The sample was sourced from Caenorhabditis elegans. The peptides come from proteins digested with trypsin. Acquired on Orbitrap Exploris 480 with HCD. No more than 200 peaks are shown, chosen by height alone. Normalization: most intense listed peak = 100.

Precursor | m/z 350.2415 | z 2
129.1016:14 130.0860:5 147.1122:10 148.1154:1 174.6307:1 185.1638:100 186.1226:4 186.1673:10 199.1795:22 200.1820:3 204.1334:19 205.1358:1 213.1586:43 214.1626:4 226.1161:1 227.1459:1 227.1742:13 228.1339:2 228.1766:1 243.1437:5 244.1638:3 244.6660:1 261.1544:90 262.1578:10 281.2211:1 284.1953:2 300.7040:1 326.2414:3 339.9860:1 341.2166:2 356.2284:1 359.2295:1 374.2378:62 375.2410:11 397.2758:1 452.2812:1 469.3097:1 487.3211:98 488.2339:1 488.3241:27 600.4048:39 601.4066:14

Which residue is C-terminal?
Lysine, written K.

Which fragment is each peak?
  147.1122 y1
  204.1334 y2
  261.1544 y3
  374.2378 y4
  487.3211 y5
  244.1638 y5 2+
  600.4048 y6
  300.7040 y6 2+
  213.1586 b2
  326.2414 b3
  129.1016 y1-H2O
  130.0860 y1-NH3
  186.1226 y2-H2O
  243.1437 y3-H2O
  356.2284 y4-H2O
  185.1638 a2
  199.1795 internal LI-CO
  227.1742 internal LI
  228.1339 internal IGG
  284.1953 internal IIG
  341.2166 internal IIGG
  397.2758 internal LIIG
  148.1154 y1 isotope
  186.1673 a2 isotope
  200.1820 internal LI-CO isotope
  205.1358 y2 isotope
  214.1626 b2 isotope
  228.1766 internal LI isotope
  244.6660 y5 2+ isotope
  262.1578 y3 isotope
  375.2410 y4 isotope
  488.3241 y5 isotope
  601.4066 y6 isotope

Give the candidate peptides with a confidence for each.
* VLIIGGK (0.99)

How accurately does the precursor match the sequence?
We calculate m/z 350.2418, so the error is -0.9 ppm.

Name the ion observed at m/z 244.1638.
The signal at m/z 244.1638 corresponds to y5 2+, namely the last 5 residues (IIGGK), charge 2+.

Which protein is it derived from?
SUMO-activating enzyme subunit aos-1 (aos-1, Q17820), residues 31 to 37.